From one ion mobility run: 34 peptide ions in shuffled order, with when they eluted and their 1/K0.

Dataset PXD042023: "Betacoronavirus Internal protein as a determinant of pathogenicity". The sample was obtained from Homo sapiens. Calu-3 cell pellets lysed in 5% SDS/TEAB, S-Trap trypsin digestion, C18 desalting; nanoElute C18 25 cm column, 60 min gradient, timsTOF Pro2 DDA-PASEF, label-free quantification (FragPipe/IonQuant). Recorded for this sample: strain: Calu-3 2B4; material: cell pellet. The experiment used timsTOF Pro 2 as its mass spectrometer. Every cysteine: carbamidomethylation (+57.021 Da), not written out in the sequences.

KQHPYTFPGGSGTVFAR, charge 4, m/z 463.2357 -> 1/K0 0.815, RT 26.5 min
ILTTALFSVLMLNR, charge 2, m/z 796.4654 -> 1/K0 1.152, RT 55.0 min
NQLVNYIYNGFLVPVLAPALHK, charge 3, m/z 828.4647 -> 1/K0 1.077, RT 55.0 min
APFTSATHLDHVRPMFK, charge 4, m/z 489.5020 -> 1/K0 0.827, RT 29.1 min
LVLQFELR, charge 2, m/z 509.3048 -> 1/K0 0.868, RT 42.1 min
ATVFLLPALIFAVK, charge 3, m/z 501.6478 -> 1/K0 0.843, RT 58.1 min
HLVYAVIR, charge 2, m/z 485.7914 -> 1/K0 0.867, RT 22.9 min
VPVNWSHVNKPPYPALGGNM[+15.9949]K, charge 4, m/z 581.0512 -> 1/K0 0.901, RT 31.2 min
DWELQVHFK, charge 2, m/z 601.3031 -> 1/K0 0.936, RT 38.0 min
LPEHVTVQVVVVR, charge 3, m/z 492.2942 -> 1/K0 0.860, RT 33.0 min
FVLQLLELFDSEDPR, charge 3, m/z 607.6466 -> 1/K0 0.883, RT 57.1 min
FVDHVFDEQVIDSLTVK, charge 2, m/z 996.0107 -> 1/K0 1.209, RT 45.4 min
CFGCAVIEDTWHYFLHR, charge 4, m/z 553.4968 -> 1/K0 0.823, RT 48.7 min
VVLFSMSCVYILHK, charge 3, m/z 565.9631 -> 1/K0 0.851, RT 45.5 min
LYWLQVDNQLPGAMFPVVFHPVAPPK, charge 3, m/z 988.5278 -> 1/K0 1.224, RT 54.1 min
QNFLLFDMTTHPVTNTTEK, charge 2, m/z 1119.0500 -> 1/K0 1.294, RT 43.2 min
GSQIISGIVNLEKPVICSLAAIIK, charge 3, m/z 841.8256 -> 1/K0 1.117, RT 56.9 min
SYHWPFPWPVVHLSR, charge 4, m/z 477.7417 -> 1/K0 0.811, RT 46.3 min
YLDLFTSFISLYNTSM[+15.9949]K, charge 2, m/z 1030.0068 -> 1/K0 1.214, RT 56.6 min
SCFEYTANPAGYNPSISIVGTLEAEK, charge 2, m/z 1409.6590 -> 1/K0 1.379, RT 48.0 min
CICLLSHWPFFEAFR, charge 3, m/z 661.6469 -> 1/K0 0.861, RT 52.8 min
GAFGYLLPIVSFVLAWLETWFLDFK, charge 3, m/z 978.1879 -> 1/K0 1.140, RT 58.8 min
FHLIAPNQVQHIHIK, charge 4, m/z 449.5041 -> 1/K0 0.779, RT 29.9 min
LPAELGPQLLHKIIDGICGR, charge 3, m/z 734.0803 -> 1/K0 0.920, RT 36.6 min
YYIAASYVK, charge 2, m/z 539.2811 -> 1/K0 0.886, RT 28.5 min
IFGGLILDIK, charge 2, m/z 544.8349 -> 1/K0 0.886, RT 48.9 min
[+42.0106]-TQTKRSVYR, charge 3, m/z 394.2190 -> 1/K0 0.714, RT 10.3 min
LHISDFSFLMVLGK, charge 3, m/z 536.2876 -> 1/K0 0.857, RT 51.8 min
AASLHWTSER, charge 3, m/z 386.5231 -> 1/K0 0.722, RT 16.6 min
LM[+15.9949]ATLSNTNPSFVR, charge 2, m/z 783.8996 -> 1/K0 1.058, RT 32.4 min
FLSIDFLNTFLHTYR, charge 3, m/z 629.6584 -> 1/K0 0.918, RT 54.4 min
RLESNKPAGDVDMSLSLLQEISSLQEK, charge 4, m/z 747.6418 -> 1/K0 1.003, RT 48.2 min
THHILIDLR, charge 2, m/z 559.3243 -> 1/K0 0.903, RT 21.9 min
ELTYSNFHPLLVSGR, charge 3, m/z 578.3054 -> 1/K0 0.897, RT 38.7 min